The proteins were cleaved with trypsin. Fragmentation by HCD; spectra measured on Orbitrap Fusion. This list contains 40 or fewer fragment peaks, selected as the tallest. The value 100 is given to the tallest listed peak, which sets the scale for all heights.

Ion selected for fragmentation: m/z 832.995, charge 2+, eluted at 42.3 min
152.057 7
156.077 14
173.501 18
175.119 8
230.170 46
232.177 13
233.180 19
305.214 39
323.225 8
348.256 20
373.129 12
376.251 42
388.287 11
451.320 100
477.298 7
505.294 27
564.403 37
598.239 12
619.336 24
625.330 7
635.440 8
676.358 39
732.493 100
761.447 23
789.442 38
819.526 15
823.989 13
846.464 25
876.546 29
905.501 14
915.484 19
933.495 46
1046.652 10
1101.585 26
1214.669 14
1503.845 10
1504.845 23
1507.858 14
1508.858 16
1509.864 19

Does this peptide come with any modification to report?
Yes, this peptide has a TMTpro tag on the N-terminus and a TMTpro tag on K11.

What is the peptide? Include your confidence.
(tmtpro)-AENGLGSPAIK(tmtpro), almost certain

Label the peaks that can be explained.
305.214 [cleaved tag], 348.256 [a1], 376.251 [b1], 451.320 [y1], 477.298 [a2], 505.294 [b2], 564.403 [y2], 619.336 [b3], 635.440 [y3], 676.358 [b4], 732.493 [y4], 761.447 [a5], 789.442 [b5], 819.526 [y5], 823.989 [precursor-H2O++], 846.464 [b6], 876.546 [y6], 905.501 [a7], 915.484 [b7-H2O], 933.495 [b7], 1046.652 [y8], 1101.585 [b9], 1214.669 [b10]

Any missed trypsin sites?
It has none.

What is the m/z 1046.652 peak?
m/z 1046.652 is identified as y8, representing the last 8 residues (GLGSPAIK), charge 1+.

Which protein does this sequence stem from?
MAM domain-containing glycosylphosphatidylinositol anchor protein 2 (Mdga2, P60756), residues 112 to 122.

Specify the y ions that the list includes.
y1, y2, y3, y4, y5, y6 and y8.